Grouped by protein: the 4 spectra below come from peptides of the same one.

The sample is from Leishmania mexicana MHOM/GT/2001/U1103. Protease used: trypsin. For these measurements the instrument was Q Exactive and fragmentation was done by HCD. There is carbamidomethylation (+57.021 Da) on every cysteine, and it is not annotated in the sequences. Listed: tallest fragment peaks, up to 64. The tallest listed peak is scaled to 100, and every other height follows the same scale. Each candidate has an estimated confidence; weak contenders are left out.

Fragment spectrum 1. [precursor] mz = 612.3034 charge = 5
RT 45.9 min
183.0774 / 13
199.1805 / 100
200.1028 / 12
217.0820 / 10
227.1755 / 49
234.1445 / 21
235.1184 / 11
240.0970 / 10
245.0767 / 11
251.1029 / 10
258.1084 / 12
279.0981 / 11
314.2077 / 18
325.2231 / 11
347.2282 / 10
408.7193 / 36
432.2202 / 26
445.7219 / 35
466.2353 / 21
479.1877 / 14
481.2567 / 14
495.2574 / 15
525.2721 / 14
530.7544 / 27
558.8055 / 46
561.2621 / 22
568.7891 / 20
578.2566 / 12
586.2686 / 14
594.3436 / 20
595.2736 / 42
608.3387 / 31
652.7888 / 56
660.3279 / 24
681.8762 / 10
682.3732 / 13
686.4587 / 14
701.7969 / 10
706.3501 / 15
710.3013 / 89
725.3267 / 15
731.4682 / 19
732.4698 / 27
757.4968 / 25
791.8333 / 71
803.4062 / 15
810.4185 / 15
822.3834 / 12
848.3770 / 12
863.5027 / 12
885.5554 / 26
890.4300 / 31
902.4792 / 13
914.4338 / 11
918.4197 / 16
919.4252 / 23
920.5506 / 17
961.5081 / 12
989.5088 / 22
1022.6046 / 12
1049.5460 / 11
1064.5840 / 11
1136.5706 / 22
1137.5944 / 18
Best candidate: LISPVKPHEDVFIYDDEEDRVEQER
Estimated confidence: confident
What each peak is:
a2: 199.1805
y11++: 710.3013
y12++: 791.8333
y10++: 652.7888
b2: 227.1755
b10++: 558.8055
y9++: 595.2736
y6++: 408.7193
b11++: 608.3387
y8++: 530.7544
y3: 432.2202
y5: 660.3279
y4: 561.2621
y7++: 466.2353
b3: 314.2077
PHEDVF internal: 725.3267
PHED internal: 479.1877
y9-H2O++: 586.2686
b12++ M+1: 682.3732
PHEDV internal: 578.2566
EQ internal: 258.1084
y13++: 848.3770
PH internal: 235.1184
ED internal: 245.0767
y7-NH3: 914.4338
YD internal: 279.0981
PVK internal: 325.2231
YD-CO internal: 251.1029
b12++: 681.8762
ED-CO internal: 217.0820
EQ-H2O internal: 240.0970

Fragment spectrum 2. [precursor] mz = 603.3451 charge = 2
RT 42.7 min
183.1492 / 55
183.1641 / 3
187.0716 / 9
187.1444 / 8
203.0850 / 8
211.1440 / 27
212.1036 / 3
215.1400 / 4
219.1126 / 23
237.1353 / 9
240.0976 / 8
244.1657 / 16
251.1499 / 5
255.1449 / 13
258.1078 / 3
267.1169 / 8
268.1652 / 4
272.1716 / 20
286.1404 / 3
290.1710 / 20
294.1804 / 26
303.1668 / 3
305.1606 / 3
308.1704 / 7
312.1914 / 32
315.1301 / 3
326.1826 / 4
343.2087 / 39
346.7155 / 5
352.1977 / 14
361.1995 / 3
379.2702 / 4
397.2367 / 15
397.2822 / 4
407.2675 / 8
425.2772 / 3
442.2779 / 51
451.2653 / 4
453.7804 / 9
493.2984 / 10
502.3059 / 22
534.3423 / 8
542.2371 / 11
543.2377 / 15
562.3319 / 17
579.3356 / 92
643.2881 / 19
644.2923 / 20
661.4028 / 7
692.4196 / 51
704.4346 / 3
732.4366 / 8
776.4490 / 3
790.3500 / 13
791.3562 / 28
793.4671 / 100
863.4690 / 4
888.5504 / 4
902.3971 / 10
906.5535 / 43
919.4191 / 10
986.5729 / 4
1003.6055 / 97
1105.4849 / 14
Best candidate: AMPLTLHVAPR
Estimated confidence: confident
What each peak is:
y7: 793.4671
y9: 1003.6055
y5: 579.3356
PL-CO internal: 183.1492
y6: 692.4196
y4: 442.2779
y8: 906.5535
y3: 343.2087
PLT internal: 312.1914
PL internal: 211.1440
PLT-H2O internal: 294.1804
y9++: 502.3059
y5++: 290.1710
y2: 272.1716
PLTLH internal: 562.3319
y7++: 397.2367
TLH internal: 352.1977
y2-NH3: 255.1449
y9-H2O++: 493.2984
y8++: 453.7804
HV internal: 237.1353
b2: 203.0850
LT-CO internal: 187.1444
PLTLHV internal: 661.4028
HVA internal: 308.1704
y6++: 346.7155
LH internal: 251.1499
VAP internal: 268.1652
y3-NH3: 326.1826
TLHV internal: 451.2653
LT internal: 215.1400
y9-NH3: 986.5729
PLTL internal: 425.2772

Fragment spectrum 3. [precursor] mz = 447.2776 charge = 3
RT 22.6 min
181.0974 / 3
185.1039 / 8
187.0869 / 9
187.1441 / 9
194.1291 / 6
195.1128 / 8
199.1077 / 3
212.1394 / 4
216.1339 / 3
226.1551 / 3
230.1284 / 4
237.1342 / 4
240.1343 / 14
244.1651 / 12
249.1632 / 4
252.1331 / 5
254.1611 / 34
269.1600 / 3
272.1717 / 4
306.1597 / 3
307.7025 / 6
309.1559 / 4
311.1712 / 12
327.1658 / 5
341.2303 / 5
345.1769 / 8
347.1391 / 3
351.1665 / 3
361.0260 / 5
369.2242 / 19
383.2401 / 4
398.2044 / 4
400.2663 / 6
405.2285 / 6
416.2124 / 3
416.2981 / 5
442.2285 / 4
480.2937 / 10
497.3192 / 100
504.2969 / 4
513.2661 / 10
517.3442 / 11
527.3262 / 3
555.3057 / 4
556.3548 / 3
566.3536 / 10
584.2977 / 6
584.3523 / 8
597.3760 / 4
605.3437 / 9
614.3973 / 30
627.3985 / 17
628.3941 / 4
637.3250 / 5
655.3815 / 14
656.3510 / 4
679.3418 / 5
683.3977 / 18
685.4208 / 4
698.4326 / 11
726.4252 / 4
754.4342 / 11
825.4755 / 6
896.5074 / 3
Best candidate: RALVGSAAPTIKR
Estimated confidence: confident
What each peak is:
b5: 497.3192
y5: 614.3973
AAP internal: 240.1343
b7: 655.3815
y4: 517.3442
a8: 698.4326
b5-NH3: 480.2937
b6: 584.3523
y5++: 307.7025
b3: 341.2303
y3: 416.2981
SAAP internal: 327.1658
b8: 726.4252
b5++: 249.1632
b4-NH3++: 212.1394
y5-NH3: 597.3760
a6: 556.3548

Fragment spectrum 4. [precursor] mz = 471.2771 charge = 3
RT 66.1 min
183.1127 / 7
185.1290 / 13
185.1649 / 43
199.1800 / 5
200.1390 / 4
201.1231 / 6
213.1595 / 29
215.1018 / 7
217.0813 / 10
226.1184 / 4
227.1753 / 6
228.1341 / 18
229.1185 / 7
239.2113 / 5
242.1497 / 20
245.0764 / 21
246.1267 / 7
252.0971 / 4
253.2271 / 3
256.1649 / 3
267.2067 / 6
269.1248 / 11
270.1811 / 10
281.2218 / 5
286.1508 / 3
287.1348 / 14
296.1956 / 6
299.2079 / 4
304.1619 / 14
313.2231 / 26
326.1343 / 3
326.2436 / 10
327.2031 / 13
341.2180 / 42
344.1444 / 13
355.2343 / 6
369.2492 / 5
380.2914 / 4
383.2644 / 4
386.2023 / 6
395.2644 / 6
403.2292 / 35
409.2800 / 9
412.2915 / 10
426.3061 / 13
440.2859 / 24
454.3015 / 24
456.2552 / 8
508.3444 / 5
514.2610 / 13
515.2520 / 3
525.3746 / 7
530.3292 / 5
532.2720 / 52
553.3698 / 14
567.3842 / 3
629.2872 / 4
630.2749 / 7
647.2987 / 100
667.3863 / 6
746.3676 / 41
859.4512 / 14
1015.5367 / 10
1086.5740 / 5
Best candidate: VILAGVLVDEVER
Estimated confidence: confident
What each peak is:
y5: 647.2987
y4: 532.2720
a2: 185.1649
LAGV internal: 341.2180
y6: 746.3676
y3: 403.2292
b2: 213.1595
b5: 454.3015
DE internal: 245.0764
LAG internal: 242.1497
AGV internal: 228.1341
y7: 859.4512
y2-NH3: 287.1348
b6: 553.3698
y2: 304.1619
VDE internal: 344.1444
LA internal: 185.1290
a5: 426.3061
y4-H2O: 514.2610
DE-CO internal: 217.0813
y9: 1015.5367
GVL internal: 270.1811
b3: 326.2436
y5-NH3: 630.2749
VD internal: 215.1018
EV internal: 229.1185
a6: 525.3746
y3-NH3: 386.2023
EV-CO internal: 201.1231
ILAG internal: 355.2343
IL internal: 227.1753
IL-CO internal: 199.1800
y10: 1086.5740
GVLV internal: 369.2492
y5-H2O: 629.2872
y2-H2O: 286.1508
VDE-H2O internal: 326.1343

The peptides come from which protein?
DUF4139 domain-containing protein (LMXM_08_29_2100, E9ALL3).

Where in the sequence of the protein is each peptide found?
AMPLTLHVAPR (16-26), VILAGVLVDEVER (87-99), RALVGSAAPTIKR (384-396), LISPVKPHEDVFIYDDEEDRVEQER (573-597).

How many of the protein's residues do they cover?
Residue count: 62 covered of 640 total (10%).